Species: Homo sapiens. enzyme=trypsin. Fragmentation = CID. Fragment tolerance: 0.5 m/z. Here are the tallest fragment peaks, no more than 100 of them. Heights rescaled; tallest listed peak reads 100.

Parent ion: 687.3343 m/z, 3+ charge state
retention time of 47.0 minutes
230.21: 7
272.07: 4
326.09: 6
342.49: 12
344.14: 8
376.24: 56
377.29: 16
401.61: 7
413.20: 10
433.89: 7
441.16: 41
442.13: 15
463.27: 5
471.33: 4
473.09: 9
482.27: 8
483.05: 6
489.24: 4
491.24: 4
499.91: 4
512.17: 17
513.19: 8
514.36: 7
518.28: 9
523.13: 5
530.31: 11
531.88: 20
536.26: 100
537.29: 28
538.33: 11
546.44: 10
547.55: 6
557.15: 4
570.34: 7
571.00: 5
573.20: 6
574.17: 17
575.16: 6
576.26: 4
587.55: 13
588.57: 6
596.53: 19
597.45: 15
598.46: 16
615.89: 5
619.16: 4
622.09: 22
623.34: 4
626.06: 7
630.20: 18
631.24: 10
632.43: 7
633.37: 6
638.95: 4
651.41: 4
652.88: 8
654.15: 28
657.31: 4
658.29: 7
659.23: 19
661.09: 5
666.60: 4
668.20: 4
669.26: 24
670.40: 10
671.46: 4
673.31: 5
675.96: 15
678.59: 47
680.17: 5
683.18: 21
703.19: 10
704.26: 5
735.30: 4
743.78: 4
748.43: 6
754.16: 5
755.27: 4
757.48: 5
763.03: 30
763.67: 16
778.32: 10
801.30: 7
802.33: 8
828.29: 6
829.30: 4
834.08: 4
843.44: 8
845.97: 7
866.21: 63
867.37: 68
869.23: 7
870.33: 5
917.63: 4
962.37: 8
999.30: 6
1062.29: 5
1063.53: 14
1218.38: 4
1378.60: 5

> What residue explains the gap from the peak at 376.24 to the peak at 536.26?
The separation is 160.02, consistent with cysteine (C) with carbamidomethylation at residue mass 160.03.

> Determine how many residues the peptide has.
13 amino acid residues.

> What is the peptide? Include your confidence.
[+229.1629]-NPM[+15.9949]DYPVEDAFC[+57.0215]K[+229.1629] (confidence 99%)

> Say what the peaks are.
y1 376.24
y2 536.26
y3 683.18
b1 344.14
b2 441.16
b4 703.19
b5 866.21
b6++ 482.27
b7++ 531.88
b8++ 596.53
b9++ 654.15
b11++ 763.03
y2-H2O 518.28
b6-H2O++ 473.09
a2 413.20
y1 isotope 377.29
b2 isotope 442.13
y2 isotope 537.29
b4 isotope 704.26

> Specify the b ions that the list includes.
b1, b2, b4, b5, b6, b7, b8, b9 and b11.

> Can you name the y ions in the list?
y1, y2 and y3.

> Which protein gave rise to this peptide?
Retinoic acid-induced protein 3 (GPRC5A, Q8NFJ5), residues 273 to 285.